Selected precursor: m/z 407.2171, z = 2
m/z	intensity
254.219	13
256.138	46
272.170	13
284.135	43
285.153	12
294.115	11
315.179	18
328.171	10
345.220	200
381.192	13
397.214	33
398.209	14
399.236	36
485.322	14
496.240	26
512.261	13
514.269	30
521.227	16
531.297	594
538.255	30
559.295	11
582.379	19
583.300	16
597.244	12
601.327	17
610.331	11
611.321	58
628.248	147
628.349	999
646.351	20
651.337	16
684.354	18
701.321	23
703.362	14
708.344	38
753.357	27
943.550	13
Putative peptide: ANPWIGR [65%]; or anything else [35%]
Observed mass: 812.420 Da
Peak labels: 345.22 [y3] | 398.21 [parent-H2O++] | 514.27 [y4-NH3] | 531.30 [y4] | 611.32 [y5-NH3] | 628.35 [y5]

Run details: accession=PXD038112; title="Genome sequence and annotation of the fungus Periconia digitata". Sample organism: Periconia digitata. Sample conditions: strain: Y3 (CNCM I-4278); material: mycelium. Proteins were cut into peptides with trypsin. The instrument used was timsTOF Pro.